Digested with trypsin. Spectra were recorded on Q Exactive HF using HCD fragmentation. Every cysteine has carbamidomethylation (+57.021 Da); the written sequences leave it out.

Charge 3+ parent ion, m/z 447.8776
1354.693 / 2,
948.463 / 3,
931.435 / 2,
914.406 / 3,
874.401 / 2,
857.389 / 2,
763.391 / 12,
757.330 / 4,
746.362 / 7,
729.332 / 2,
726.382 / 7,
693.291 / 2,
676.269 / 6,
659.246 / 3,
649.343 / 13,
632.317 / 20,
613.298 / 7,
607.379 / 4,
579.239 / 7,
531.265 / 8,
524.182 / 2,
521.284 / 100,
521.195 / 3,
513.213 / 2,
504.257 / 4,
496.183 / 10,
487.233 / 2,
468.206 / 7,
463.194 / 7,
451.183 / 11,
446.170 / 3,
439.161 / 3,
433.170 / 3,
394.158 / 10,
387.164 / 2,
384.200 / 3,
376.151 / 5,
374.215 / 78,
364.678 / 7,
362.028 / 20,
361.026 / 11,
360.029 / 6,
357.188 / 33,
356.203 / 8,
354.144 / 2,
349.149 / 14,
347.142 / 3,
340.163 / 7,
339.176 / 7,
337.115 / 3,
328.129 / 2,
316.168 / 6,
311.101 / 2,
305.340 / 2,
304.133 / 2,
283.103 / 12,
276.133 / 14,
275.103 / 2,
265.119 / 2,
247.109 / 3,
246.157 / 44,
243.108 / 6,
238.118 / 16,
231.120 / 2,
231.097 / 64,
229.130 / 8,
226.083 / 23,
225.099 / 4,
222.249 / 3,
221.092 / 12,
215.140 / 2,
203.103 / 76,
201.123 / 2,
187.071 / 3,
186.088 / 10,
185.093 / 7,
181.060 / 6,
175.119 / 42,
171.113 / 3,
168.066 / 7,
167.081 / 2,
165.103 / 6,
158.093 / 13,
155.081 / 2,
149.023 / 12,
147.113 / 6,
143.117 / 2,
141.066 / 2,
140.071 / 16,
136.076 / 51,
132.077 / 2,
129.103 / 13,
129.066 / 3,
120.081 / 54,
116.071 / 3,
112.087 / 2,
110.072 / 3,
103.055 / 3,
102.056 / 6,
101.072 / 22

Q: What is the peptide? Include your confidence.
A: TEYGQNQFQAR (99%)

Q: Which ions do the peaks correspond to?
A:
y4 521.28
y3 374.22
a2 203.10
b2 231.10
imm F 120.08
imm Y 136.08
y2 246.16
y1 175.12
y3-NH3 357.19
imm Q 101.07
y5-NH3 632.32
int. YGQ 349.15
int. QF 276.13
y1-NH3 158.09
y5 649.34
y6 763.39
int. YG 221.09
b4 451.18
int. GQ 186.09
b3 394.16
y2-NH3 229.13
y3-H2O 356.20
y6-NH3 746.36
b5 579.24
int. YGQN 463.19
int. QN 243.11
imm E 102.06
b3-H2O 376.15
y4-NH3 504.26
y8 948.46
b4-H2O 433.17
y8-NH3 931.44
b6 693.29
imm R-NH3 112.09